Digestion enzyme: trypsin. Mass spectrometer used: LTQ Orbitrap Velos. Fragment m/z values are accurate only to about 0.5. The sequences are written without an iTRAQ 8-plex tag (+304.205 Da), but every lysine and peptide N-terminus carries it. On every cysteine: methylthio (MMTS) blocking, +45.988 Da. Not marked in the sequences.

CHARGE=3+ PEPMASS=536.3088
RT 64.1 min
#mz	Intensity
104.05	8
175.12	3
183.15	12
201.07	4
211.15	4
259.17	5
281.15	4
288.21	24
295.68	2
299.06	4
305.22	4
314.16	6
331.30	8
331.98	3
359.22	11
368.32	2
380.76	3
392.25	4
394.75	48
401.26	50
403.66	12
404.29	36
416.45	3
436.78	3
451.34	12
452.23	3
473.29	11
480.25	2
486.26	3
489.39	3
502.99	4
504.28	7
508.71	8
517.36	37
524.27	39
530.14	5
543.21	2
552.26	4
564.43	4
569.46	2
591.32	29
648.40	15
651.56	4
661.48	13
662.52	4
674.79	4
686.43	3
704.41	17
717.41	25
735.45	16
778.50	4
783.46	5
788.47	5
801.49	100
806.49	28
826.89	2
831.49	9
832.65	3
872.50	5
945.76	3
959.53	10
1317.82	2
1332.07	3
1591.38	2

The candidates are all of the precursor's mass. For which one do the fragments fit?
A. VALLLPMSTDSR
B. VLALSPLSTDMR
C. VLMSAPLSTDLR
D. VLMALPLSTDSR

C, sequence VLMSAPLSTDLR. The number of matched b and y ions is 2 for A, 6 for B, 18 for C and 7 for D.

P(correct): 99%
Labelled peaks:
y7	801.49
y7++	401.26
b2	517.36
b1	404.29
y5	591.32
b5	806.49
y2	288.21
y6	704.41
b4	735.45
b3	648.40
b5++	403.66
y9	959.53
imm(M)	104.05
b7++	508.71
y4	504.28
b5-H2O	788.47
y7-H2O	783.46
y8	872.50
a5	778.50
b8++	552.26
b10-H2O++	651.56
y7-H2O++	392.25
a2	489.39
y6-H2O	686.43
y8++	436.78
y4-H2O	486.26
y1	175.12
y9++	480.25